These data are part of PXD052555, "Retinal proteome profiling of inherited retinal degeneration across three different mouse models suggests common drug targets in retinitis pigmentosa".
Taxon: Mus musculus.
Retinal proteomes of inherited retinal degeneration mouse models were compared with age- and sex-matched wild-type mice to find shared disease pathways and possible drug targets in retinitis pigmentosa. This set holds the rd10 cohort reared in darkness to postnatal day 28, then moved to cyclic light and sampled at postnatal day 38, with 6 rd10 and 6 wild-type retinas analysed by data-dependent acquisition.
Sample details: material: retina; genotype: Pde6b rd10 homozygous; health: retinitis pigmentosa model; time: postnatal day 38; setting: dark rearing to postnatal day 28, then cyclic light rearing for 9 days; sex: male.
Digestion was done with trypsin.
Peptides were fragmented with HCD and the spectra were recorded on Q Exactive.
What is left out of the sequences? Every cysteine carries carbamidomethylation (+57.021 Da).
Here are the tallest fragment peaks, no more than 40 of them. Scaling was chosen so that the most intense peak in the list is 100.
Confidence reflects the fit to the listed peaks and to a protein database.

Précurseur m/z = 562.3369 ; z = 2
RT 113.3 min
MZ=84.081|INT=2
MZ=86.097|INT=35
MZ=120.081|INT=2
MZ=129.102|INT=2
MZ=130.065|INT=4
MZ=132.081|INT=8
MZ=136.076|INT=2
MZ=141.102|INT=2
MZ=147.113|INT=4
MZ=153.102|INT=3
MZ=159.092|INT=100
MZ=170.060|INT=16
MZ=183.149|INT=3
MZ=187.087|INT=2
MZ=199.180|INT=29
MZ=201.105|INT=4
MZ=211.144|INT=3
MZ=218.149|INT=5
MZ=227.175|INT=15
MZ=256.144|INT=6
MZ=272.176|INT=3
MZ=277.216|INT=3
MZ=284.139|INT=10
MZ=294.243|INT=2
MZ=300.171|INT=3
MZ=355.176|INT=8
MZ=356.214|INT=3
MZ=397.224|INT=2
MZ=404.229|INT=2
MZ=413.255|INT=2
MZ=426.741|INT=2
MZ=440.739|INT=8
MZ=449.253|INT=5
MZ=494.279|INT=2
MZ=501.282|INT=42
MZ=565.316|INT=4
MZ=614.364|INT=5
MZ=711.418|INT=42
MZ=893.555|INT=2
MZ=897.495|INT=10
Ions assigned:
  147.113 y(1) +K
  218.149 y(2) +A
  404.229 y(3) +W
  501.282 y(4) +P
  614.364 y(5) +L
  711.418 y(6) +P
  356.214 y(6)++
  897.495 y(7) +W
  449.253 y(7)++
  227.175 b(2) +LL
  413.255 b(3) +W
  129.102 y(1)-H2O
  440.739 y(7)-NH3++
  199.180 a(2)
  183.149 internal PL-CO
  211.144 internal PL
  256.144 internal WP-CO
  272.176 internal LW-CO
  284.139 internal WP
  300.171 internal LW
  355.176 internal PWA
  397.224 internal LWP
  494.279 internal WPLP
  565.316 internal PLPWA
  84.081 immonium K-NH3
  86.097 immonium L/I
  159.092 immonium W
Top hit: LLWPLPWAK
P(correct): 99%
Modifications: none; Theoretical neutral mass: 1122.6590 Da; Mass error: +0.2 ppm; Bond coverage: 7 of 8; Stretches of unproven order: none